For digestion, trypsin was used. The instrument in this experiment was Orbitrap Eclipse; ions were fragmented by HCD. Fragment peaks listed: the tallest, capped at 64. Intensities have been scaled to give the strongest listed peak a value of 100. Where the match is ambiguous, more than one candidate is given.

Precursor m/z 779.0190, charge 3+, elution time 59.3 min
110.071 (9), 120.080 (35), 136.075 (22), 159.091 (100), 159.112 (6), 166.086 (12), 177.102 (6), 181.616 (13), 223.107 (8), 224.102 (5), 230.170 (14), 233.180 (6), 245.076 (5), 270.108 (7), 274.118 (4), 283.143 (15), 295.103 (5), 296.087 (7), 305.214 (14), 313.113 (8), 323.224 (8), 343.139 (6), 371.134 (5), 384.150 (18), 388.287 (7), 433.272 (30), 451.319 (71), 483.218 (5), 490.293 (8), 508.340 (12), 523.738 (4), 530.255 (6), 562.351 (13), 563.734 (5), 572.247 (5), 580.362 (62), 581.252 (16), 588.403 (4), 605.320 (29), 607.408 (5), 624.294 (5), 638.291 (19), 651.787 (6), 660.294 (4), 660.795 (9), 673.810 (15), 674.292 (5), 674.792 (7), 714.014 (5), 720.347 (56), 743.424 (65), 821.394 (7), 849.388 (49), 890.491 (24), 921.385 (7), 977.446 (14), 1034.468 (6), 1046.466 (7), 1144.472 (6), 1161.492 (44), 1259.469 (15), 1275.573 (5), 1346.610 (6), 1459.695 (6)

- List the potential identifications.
  (tmtpro)-QGDDEQS(ph)DWFYEK(tmtpro) (very strong)

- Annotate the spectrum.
  y1 at 451.319, y2 at 580.362, y3 at 743.424, y4 at 890.491, b1 at 433.272, b2 at 490.293, b3 at 605.320, b4 at 720.347, b5 at 849.388, b6 at 977.446, b8 at 1259.469, y2-H2O at 562.351, b7-H3PO4 at 1046.466, b8-H3PO4 at 1161.492, a5 at 821.394, internal-DE at 245.076, imm F at 120.080, imm Y at 136.075, imm W at 159.091, intact tag at 305.214